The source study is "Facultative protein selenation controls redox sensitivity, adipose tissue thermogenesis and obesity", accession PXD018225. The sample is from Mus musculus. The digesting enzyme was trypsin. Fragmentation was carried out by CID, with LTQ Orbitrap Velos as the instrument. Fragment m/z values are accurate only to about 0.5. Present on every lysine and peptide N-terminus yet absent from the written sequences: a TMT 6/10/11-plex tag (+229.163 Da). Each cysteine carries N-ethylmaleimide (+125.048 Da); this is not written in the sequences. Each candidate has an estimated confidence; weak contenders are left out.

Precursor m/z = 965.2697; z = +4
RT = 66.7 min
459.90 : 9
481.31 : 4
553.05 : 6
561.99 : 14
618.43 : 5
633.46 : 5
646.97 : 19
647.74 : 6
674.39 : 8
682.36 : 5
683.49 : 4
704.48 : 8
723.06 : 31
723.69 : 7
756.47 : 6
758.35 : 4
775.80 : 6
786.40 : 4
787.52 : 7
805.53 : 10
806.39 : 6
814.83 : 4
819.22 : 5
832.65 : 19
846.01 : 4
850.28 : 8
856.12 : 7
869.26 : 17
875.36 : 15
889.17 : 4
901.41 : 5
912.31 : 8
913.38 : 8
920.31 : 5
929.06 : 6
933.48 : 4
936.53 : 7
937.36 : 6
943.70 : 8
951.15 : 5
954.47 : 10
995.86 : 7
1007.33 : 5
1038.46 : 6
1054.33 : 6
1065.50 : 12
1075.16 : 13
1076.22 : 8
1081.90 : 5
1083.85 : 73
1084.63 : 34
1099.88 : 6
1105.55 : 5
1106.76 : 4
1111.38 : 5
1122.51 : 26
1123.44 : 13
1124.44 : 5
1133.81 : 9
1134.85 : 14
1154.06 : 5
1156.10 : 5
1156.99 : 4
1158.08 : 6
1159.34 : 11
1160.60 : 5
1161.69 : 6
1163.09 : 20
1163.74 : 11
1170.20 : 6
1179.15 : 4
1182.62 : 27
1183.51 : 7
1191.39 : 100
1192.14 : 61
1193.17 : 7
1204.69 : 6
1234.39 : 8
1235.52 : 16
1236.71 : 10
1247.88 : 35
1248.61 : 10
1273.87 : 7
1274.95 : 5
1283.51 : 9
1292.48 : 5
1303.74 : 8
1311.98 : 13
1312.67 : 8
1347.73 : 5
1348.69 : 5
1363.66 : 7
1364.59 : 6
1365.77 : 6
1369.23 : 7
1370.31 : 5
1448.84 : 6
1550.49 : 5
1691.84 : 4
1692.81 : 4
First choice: FGQAATMEGIGAIGGTPPAFNRPAPGAEFAPNKR at M+1
Chance of being right: 90%
Molecular formula: C167[13C]8H272N46[15N]2O48S; Calculated monoisotopic mass: 3856.0248 Da; Bond coverage: 13 of 33; Measured neutral mass: 3857.050 Da (M+1 peak)
Identified fragments:
1191.39  y21^2
1083.85  y18^2
1247.88  y22^2
723.06  y18^3
1182.62  y21-17^2 or y21-18^2
1122.51  b9
1163.09  y20^2
646.97  b11^2
1235.52  b10
561.99  b9^2 or b3
1123.44  b9 iso1
1311.98  y24^2
1065.50  b8
805.53  b6
1236.71  b10 iso1
1283.51  y23^2
704.48  b5
1363.66  b12
936.53  b7
806.39  b6 iso1
1364.59  b12 iso1
1161.69  y8
1292.48  b11
633.46  b4
1691.84  b16
1692.81  b16 iso1